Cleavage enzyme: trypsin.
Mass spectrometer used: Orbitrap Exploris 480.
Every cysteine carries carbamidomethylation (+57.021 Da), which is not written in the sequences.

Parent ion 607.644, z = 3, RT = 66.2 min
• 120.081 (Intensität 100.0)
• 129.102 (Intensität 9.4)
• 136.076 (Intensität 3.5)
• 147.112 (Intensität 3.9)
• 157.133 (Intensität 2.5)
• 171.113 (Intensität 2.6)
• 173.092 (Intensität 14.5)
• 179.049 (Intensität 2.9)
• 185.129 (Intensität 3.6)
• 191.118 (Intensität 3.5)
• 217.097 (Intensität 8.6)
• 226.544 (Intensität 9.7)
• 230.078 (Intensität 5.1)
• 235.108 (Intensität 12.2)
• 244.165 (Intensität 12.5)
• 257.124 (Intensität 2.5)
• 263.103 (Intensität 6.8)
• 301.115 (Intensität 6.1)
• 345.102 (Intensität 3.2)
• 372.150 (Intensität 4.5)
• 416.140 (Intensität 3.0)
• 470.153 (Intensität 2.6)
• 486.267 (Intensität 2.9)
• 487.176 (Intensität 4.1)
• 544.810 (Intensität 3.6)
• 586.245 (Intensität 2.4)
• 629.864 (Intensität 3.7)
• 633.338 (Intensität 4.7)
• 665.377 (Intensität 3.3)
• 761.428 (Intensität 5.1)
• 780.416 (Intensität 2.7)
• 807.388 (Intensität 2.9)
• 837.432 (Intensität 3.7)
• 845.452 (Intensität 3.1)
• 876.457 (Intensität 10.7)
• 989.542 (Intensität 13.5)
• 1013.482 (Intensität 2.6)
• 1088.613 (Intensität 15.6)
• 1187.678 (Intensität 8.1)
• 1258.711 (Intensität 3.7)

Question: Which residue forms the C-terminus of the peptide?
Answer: Lysine [K].

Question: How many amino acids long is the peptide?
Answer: A total of 16 residues.

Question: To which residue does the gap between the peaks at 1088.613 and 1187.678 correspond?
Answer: That is a gap of 99.065, so it matches valine (V) (residue mass 99.068).

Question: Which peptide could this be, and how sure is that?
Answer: FDDNAAVVLDKFNQPK
How sure: very strong

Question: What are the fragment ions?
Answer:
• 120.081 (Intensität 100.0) [Imm-F]
• 129.102 (Intensität 9.4) [y1-18]
• 136.076 (Intensität 3.5) [unassigned]
• 147.112 (Intensität 3.9) [y1]
• 157.133 (Intensität 2.5) [unassigned]
• 171.113 (Intensität 2.6) [internal AV]
• 173.092 (Intensität 14.5) [unassigned]
• 179.049 (Intensität 2.9) [unassigned]
• 185.129 (Intensität 3.6) [unassigned]
• 191.118 (Intensität 3.5) [unassigned]
• 217.097 (Intensität 8.6) [unassigned]
• 226.544 (Intensität 9.7) [unassigned]
• 230.078 (Intensität 5.1) [internal DN]
• 235.108 (Intensität 12.2) [a2]
• 244.165 (Intensität 12.5) [y2]
• 257.124 (Intensität 2.5) [internal NAA]
• 263.103 (Intensität 6.8) [b2]
• 301.115 (Intensität 6.1) [internal DNA]
• 345.102 (Intensität 3.2) [internal DDN]
• 372.150 (Intensität 4.5) [internal DNAA]
• 416.140 (Intensität 3.0) [internal DDNA]
• 470.153 (Intensität 2.6) [unassigned]
• 486.267 (Intensität 2.9) [y4]
• 487.176 (Intensität 4.1) [unassigned]
• 544.810 (Intensität 3.6) [y9^2+]
• 586.245 (Intensität 2.4) [unassigned]
• 629.864 (Intensität 3.7) [y11^2+]
• 633.338 (Intensität 4.7) [y5]
• 665.377 (Intensität 3.3) [y12^2+]
• 761.428 (Intensität 5.1) [y6]
• 780.416 (Intensität 2.7) [unassigned]
• 807.388 (Intensität 2.9) [unassigned]
• 837.432 (Intensität 3.7) [y15^2+]
• 845.452 (Intensität 3.1) [unassigned]
• 876.457 (Intensität 10.7) [y7]
• 989.542 (Intensität 13.5) [y8]
• 1013.482 (Intensität 2.6) [unassigned]
• 1088.613 (Intensität 15.6) [y9]
• 1187.678 (Intensität 8.1) [y10]
• 1258.711 (Intensität 3.7) [y11]

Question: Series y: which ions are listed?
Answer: y1, y2, y4, y5, y6, y7, y8, y9, y10, y11, y12 and y15.

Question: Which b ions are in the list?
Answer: b2.

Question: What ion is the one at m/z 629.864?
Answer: The ion y11^2+ gives the peak at m/z 629.864; it corresponds to the last 11 residues (AVVLDKFNQPK), charge 2+.

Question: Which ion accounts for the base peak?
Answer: The signal at m/z 120.081 corresponds to Imm-F, namely the immonium ion of phenylalanine.